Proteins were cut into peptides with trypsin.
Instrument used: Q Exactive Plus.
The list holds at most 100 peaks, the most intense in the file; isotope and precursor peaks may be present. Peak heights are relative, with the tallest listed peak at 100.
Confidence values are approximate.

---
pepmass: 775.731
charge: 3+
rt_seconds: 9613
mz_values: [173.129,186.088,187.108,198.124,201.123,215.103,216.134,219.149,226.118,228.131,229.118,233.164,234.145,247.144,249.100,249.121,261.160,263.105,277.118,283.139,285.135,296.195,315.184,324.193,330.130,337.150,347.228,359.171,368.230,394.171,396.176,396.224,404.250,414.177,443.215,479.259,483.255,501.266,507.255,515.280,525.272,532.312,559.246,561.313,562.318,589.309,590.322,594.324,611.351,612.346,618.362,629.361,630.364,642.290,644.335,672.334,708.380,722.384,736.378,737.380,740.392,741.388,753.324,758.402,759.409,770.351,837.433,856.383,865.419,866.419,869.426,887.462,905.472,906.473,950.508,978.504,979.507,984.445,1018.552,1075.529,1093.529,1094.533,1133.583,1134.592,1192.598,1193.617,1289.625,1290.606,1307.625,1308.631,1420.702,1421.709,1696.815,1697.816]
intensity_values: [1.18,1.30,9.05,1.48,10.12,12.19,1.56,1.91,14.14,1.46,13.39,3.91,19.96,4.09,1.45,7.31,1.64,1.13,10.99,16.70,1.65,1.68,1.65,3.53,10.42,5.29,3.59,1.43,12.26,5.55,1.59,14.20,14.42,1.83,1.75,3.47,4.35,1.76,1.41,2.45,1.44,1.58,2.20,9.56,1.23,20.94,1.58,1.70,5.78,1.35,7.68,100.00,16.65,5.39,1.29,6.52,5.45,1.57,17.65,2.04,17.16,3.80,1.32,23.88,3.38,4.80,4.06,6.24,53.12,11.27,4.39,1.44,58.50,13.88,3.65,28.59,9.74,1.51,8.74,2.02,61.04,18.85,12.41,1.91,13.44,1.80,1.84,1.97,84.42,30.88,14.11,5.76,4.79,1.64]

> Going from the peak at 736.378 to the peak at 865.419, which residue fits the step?
They sit 129.041 apart, and that matches glutamate (E) (residue mass 129.043).

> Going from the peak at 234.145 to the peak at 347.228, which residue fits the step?
The gap equals 113.083 and corresponds to leucine or isoleucine (L/I), which has a residue mass of 113.084.

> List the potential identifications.
(pyro)-QLVQHFEIDVDIFEPQGISK, confident

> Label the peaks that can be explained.
  629.361 y6
  1307.625 b11
  1093.529 b9
  905.472 y8
  865.419 b7
  1308.631 b11 iso1
  978.504 b8
  758.402 y7
  589.309 b5
  234.145 y2
  1094.533 b9 iso1
  736.378 b6
  740.392 y7-H2O
  283.139 internal-PQG
  630.364 y6 iso1
  404.250 y4
  396.224 internal-PQGI
  226.118 internal-PQ
  1420.702 b12
  906.473 y8 iso1
  1192.598 b10
  229.118 internal-ID
  1133.583 y10
  215.103 internal-DV
  866.419 b7 iso1
  277.118 internal-FE
  330.130 internal-DVD
  201.123 internal-IS
  979.507 b8 iso1
  561.313 a5
  187.108 internal-DV-CO
  1018.552 y9
  249.121 internal-FE-CO
  611.351 y6-H2O
  1421.709 b12 iso1
  708.380 a6
  1696.815 b14
  483.255 internal-PQGIS
  233.164 internal-IF-CO
  950.508 a8
  347.228 y3
  324.193 b3
  759.409 y7 iso1
  515.280 y5-NH3
  737.380 b6 iso1
  1290.606 b11-NH3
  1134.592 y10 iso1
  1289.625 b11-H2O
  414.177 internal-HFE
  501.266 y9-NH3++
  443.215 internal-IDVD
  296.195 a3
  285.135 internal-HF
  315.184 y6++
  261.160 internal-IF
  1697.816 b14 iso1
  532.312 y5
  216.134 y2-H2O
  198.124 internal-PQ-CO
  887.462 y8-H2O
  186.088 internal-QG
  562.318 a5 iso1
  173.129 internal-IS-CO

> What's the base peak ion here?
The peak at m/z 629.361 comes from y6, that is, the last 6 residues (PQGISK), charge 1+.

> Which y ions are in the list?
y2, y3, y4, y5, y6, y7, y8, y9 and y10.

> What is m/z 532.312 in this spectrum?
The ion y5 gives the peak at m/z 532.312; it corresponds to the last 5 residues (QGISK), charge 1+.

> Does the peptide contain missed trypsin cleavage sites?
Missed sites: 0.